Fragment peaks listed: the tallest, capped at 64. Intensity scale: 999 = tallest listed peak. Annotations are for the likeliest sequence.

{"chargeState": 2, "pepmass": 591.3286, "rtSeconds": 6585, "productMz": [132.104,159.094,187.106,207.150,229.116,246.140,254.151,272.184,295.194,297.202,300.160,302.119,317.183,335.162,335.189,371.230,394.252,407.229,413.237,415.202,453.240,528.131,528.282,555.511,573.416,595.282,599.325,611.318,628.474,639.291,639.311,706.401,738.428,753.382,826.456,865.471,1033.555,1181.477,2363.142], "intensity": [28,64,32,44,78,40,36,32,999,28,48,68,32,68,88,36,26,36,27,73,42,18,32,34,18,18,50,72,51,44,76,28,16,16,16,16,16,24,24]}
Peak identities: 132.10: y(1) +L, 246.14: y(2) +N, 317.18: y(3) +A, 453.24: b(4), 639.31: b(5) +W, 865.47: b(7) +LL, 229.12: y(2)-NH3, 300.16: y(3)-NH3, 413.24: y(4)-NH3, 826.46: y(7)-H2O, 1033.56: b(9)-NH3, 611.32: a(5), 159.09: imm. W
Peptide call: (-17.03)-QLLDWLLANL 0.99
Formula: C57H88N12O15 | Calculated monoisotopic mass: 1180.6492 Da | Bond coverage: 5 of 9 | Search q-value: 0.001 | Neutral mass: 1180.643 Da

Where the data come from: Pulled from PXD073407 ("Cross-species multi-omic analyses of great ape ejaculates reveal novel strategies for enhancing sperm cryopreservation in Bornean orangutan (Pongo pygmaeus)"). Organisms in this study: Pan troglodytes and Pongo pygmaeus. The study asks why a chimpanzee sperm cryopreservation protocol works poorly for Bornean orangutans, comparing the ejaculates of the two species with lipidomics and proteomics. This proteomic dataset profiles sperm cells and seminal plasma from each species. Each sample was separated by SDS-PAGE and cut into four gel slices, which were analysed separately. The peptides result from digestion with trypsin. Acquisition instrument: Orbitrap Fusion.